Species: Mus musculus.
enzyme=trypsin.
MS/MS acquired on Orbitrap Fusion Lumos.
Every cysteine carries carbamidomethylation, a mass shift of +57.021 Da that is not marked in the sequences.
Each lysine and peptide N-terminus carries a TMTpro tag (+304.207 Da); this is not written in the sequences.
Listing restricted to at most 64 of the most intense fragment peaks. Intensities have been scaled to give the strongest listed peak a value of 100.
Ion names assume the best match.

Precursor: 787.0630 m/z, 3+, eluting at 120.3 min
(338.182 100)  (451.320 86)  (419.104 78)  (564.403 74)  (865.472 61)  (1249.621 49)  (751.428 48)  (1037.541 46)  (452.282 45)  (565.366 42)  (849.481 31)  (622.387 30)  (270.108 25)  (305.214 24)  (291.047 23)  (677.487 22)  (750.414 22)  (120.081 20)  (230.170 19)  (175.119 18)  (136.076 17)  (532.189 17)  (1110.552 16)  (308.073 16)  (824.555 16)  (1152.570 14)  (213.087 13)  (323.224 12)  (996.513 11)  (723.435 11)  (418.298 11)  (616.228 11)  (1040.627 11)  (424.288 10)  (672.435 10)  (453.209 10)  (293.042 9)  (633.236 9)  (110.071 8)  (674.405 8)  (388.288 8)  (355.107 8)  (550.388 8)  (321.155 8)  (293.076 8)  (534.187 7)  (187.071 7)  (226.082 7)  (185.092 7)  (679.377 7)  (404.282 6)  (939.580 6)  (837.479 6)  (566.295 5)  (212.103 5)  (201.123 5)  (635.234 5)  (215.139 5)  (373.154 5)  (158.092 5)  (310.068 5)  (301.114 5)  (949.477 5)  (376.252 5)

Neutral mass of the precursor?
That works out to 2358.167 Da: (m/z − 1.00728) × 3.

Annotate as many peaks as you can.
immonium F 120.081
immonium Y 136.076
y1-NH3 158.092
y1 175.119
internal-PD-CO 185.092
internal-GE 187.071
internal-NP 212.103
internal-PD 213.087
internal-PDG 270.108
internal-GEN 301.114
intact tag 305.214
y2-NH3 321.155
y2 338.182
a1 424.288
b1 452.282
y3 453.209
b2 565.366
y4 566.295
b3 622.387
y5 679.377
a4 723.435
y6 750.414
b4 751.428
a5 837.479
y7 849.481
b5 865.472
b6 996.513
y9 1037.541
b7 1110.552
y10 1152.570
y11 1249.621

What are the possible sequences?
  FIGENMNPDGMVALLDYR | 0.99

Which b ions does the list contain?
b1, b2, b3, b4, b5, b6 and b7.